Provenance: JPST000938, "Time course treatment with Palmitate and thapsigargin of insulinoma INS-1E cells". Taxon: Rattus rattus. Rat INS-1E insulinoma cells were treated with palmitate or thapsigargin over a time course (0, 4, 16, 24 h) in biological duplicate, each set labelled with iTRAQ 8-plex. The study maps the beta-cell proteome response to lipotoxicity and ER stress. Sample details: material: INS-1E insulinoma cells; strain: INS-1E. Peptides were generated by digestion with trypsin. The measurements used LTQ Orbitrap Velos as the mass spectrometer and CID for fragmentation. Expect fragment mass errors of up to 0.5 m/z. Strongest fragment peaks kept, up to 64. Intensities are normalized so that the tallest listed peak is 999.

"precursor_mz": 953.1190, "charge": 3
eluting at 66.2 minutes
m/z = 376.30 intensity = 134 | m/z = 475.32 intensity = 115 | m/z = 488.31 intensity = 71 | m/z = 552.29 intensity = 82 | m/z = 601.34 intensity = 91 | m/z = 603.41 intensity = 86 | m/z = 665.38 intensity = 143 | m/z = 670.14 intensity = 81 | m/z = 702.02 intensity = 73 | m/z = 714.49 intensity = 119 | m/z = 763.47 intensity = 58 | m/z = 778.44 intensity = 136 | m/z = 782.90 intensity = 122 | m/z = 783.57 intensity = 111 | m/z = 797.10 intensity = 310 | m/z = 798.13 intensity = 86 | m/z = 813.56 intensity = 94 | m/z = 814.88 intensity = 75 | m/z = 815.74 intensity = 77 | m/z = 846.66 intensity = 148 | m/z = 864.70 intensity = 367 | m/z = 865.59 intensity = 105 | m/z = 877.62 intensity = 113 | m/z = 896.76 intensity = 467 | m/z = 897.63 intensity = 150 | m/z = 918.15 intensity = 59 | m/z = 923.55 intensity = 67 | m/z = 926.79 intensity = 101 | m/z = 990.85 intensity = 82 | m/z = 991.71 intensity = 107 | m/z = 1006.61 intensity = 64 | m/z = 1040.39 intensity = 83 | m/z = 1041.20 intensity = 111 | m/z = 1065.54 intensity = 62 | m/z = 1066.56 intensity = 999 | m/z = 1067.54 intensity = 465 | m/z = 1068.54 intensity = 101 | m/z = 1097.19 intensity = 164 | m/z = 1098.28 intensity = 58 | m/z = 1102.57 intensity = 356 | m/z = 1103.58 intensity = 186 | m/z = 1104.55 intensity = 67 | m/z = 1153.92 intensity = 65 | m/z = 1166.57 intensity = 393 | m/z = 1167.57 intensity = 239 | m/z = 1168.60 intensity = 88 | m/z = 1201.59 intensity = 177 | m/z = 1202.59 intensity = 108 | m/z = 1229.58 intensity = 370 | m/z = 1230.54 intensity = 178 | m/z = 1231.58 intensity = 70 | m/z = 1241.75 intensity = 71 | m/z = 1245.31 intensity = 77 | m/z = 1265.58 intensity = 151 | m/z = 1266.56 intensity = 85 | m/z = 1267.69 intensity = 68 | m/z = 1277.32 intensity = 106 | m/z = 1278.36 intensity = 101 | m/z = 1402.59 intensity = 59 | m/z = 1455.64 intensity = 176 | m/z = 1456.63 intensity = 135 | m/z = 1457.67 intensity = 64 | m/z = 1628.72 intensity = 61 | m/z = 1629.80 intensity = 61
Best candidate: [+304.2054]-AVQC[+57.0215]TSDYPEHVC[+57.0215]EVLLTM[+15.9949]ER
Certainty: very high, 99%
Alternatives: none
Molecular formula: C113[13C]7H193N32[15N]O41S3
Intensity explained: 65%
Bonds covered: 14 of 20
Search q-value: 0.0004
Observed mass: 2856.335 Da
Fragment ions: y4 = 552.29; y5 +L = 665.38; y6 +L = 778.44; y7 +V = 877.62; y8 +E = 1006.61; y9 +C[+57.0215] = 1166.57; y10 +V = 1265.58; y11 +H = 1402.59; y11^2 = 702.02; y13 +PE = 1628.72; y13^2 = 814.88; y14^2 +Y = 896.76; y20^2 = 1241.75; b1 +[+304.2054]-A = 376.30; b2 +V = 475.32; b3 +Q = 603.41; b4 +C[+57.0215] = 763.47; b7 +TSD = 1066.56; b8 +Y = 1229.58; b10 +PE = 1455.64; b11^2 +H = 797.10; b12^2 +V = 846.66; b13^2 +C[+57.0215] = 926.79; b14^2 +E = 990.85; b15^2 +V = 1040.39; b16^2 +L = 1097.19; b17^2 +L = 1153.92; a6 = 923.55; a8 = 1201.59; b7+i = 1067.54; y9+i = 1167.57; b8+i = 1230.54; y10+i = 1266.56; b10+i = 1456.63; y13+i = 1629.80